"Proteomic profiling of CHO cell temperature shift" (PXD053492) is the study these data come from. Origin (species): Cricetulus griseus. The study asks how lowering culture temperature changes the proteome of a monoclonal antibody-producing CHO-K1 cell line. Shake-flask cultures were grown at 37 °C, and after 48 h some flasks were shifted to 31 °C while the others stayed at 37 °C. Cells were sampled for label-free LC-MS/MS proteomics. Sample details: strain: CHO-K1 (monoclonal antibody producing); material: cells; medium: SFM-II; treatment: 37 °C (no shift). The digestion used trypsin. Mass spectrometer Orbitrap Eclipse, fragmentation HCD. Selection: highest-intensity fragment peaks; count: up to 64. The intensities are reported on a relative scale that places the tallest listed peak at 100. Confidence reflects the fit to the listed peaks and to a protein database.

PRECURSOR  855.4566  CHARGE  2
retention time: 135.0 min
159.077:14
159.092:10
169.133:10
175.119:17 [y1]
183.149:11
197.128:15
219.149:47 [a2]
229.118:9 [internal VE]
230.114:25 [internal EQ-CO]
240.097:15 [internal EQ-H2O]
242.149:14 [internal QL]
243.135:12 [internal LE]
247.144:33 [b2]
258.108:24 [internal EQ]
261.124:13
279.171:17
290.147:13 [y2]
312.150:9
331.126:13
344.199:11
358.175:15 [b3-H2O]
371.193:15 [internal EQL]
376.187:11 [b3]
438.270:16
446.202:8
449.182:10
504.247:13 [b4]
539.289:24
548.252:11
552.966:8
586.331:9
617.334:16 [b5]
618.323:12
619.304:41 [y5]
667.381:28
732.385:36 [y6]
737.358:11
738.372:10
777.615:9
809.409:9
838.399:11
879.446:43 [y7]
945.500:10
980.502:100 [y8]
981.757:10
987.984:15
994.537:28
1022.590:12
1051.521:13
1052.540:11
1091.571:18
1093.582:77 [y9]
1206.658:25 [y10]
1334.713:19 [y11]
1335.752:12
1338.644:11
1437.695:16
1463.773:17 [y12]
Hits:
  FVEQLITFLSLEDR [0.99]
Modifications: none | Calculated mass: 1708.9036 Da | Precursor error: -2.9 ppm | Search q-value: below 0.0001 | Protein match: Proteasome activator complex subunit 4 (Psme4, A0A9J7F085) | Measured neutral mass: 1708.899 Da | Stretches of unproven order: F1-V2, S10-E12